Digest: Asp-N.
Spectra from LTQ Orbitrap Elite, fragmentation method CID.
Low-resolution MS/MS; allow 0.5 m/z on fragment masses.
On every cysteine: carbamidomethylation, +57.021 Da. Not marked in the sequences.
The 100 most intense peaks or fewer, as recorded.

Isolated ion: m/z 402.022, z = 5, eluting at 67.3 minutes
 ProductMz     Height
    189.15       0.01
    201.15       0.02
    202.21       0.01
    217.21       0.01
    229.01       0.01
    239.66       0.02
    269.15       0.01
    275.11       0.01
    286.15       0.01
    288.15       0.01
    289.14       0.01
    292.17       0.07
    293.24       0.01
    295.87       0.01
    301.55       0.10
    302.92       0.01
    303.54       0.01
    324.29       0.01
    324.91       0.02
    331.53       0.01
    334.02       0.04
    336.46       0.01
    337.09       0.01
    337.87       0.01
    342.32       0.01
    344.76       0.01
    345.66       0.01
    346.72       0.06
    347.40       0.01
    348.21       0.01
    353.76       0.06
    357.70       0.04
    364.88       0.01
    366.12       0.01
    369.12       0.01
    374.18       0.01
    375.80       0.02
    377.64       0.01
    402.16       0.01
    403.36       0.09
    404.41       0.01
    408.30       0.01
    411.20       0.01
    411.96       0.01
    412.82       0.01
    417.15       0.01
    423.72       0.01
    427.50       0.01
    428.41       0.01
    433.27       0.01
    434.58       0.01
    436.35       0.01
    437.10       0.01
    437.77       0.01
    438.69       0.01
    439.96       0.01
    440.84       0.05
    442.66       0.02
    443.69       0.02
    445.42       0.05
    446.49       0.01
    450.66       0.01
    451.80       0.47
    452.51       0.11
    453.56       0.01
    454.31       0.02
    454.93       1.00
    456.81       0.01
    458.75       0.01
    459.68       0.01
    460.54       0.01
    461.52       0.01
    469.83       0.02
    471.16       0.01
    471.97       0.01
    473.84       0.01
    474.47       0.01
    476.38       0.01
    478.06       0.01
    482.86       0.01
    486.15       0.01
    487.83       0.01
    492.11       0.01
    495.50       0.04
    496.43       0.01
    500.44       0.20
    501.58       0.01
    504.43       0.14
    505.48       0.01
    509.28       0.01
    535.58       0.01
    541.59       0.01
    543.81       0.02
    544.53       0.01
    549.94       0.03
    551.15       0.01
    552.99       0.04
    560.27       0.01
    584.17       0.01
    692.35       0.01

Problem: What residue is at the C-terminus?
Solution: Leucine or isoleucine (L/I).

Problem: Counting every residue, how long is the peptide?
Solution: Residue count: 17.

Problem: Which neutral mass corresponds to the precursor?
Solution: Neutral mass: 2005.074 Da; formula: (m/z − 1.00728) × 5.

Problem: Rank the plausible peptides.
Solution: DIHSPRVPPVSEFKERI
Assignment confidence: 99%
Runners-up: none found

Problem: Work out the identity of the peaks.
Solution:
| m/z | ion |
|---|---|
| 346.72 | y5++ |
| 454.93 | y7++ |
| 504.43 | y8++ |
| 552.99 | y9++ |
| 353.76 | b6++ |
| 451.80 | b8++ |
| 301.55 | b8+++ |
| 500.44 | b9++ |
| 549.94 | b10++ |
| 495.50 | y8-H2O++ |
| 543.81 | y9-H2O++ |

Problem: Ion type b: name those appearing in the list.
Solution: b6, b8, b9 and b10.

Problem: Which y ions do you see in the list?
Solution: y5, y7, y8 and y9.

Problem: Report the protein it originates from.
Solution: Probable 5-methyltetrahydropteroyltriglutamate--homocysteine methyltransferase (met26, Q9UT19), residues 701 to 717.

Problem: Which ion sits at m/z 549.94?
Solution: Identity of m/z 549.94: b10++ - the first 10 residues (DIHSPRVPPV), charge 2+.